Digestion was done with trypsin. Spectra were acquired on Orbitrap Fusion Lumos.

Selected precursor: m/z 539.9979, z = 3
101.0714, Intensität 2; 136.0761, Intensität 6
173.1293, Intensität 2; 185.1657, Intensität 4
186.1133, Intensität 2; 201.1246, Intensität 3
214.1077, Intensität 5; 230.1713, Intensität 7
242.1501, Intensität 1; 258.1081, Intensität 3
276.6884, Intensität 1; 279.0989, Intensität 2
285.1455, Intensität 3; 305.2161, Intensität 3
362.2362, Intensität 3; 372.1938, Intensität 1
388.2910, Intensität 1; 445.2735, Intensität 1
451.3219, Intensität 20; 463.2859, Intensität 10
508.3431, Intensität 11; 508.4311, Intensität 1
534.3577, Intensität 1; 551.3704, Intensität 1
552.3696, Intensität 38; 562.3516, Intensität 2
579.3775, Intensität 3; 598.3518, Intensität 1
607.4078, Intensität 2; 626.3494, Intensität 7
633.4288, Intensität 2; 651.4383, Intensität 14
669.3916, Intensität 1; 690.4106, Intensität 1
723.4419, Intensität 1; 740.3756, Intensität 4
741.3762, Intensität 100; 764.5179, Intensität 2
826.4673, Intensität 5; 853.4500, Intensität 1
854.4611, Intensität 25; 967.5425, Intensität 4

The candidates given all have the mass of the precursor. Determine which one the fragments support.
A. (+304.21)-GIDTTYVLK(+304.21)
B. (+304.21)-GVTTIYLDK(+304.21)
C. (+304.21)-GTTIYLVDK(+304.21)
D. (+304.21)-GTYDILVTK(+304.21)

Candidate D.

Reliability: confident
Annotated peaks:
ion	m/z
y1	451.3219
y2	552.3696
y2^2+	276.6884
y3	651.4383
y4	764.5179
b1	362.2362
b2	463.2859
b3	626.3494
b4	741.3762
b5	854.4611
b6	967.5425
y2-18	534.3577
y3-18	633.4288
b2-18	445.2735
a3	598.3518
a5	826.4673
int(VT-28)	173.1293
int(VT)	201.1246
int(YD)	279.0989
Imm-Y	136.0761
tag ion	305.2161